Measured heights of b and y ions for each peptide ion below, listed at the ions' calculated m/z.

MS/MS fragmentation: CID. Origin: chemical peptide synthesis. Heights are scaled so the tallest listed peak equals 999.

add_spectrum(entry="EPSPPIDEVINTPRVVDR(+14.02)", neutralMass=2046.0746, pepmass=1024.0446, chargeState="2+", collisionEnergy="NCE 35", msms=[(591.8513, 30, "y10 2+"), (656.3726, 509, "y11 2+"), (713.8860, 10, "y12 2+"), (736.3512, 40, "b7"), (755.4523, 10, "y6"), (818.9545, 30, "y14 2+"), (865.3938, 10, "b8"), (867.4809, 330, "y15 2+"), (872.4674, 10, "b16 2+"), (910.9969, 849, "y16 2+"), (929.9809, 10, "b17 2+"), (959.5233, 999, "y17 2+"), (970.5428, 20, "y8"), (1311.7379, 90, "y11"), (1545.7908, 10, "b14"), (1858.9545, 110, "b17")])

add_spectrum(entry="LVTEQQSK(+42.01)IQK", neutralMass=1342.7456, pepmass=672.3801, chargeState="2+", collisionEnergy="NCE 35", msms=[(213.1598, 50, "b2"), (275.1714, 80, "y2"), (314.2074, 50, "b3"), (388.2554, 170, "y3"), (443.2500, 50, "b4"), (451.2587, 70, "y7 2+"), (515.7800, 20, "y8 2+"), (535.2980, 20, "b9 2+"), (558.3610, 150, "y4"), (566.3038, 999, "y9 2+"), (571.3086, 100, "b5"), (615.8381, 40, "y10 2+"), (645.3930, 370, "y5"), (699.3672, 120, "b6"), (773.4516, 290, "y6"), (786.3992, 40, "b7"), (901.5101, 280, "y7"), (956.5048, 130, "b8"), (1030.5527, 150, "y8"), (1069.5887, 190, "b9"), (1131.6005, 330, "y9"), (1197.6473, 210, "b10")])

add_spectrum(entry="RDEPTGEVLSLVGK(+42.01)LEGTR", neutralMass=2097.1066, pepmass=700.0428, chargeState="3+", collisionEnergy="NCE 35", msms=[(272.1353, 20, "b2"), (276.1666, 70, "y2"), (288.1610, 20, "y5 2+"), (300.1428, 20, "b5 2+"), (333.1881, 240, "y3"), (373.2138, 50, "y6 2+"), (393.1748, 30, "b7 2+"), (401.1779, 40, "b3"), (442.7090, 50, "b8 2+"), (451.2587, 20, "y8 2+"), (462.2307, 170, "y4"), (498.2307, 70, "b4"), (499.2511, 60, "b9 2+"), (507.8008, 30, "y9 2+"), (542.7671, 70, "b10 2+"), (551.3168, 30, "y10 2+"), (575.3148, 140, "y5"), (599.2784, 140, "b5"), (607.8588, 60, "y11 2+"), (648.8433, 430, "b12 2+"), (656.2998, 100, "b6"), (657.3930, 60, "y12 2+"), (677.3541, 180, "b13 2+"), (721.9143, 20, "y13 2+"), (745.4203, 110, "y6"), (750.4250, 10, "y14 2+"), (762.4069, 300, "b14 2+"), (785.3424, 70, "b7"), (800.9489, 10, "y15 2+"), (802.4418, 240, "y7"), (818.9489, 519, "b15 2+"), (849.4753, 30, "y16 2+"), (883.4702, 999, "b16 2+"), (884.4108, 160, "b8"), (901.5101, 160, "y8"), (911.9809, 360, "b17 2+"), (962.5048, 270, "b18 2+"), (971.5100, 10, "y18 2+"), (997.4949, 80, "b9"), (1014.5942, 20, "y9"), (1084.5270, 30, "b10"), (1101.6262, 20, "y10"), (1197.6110, 50, "b11"), (1296.6794, 40, "b12")])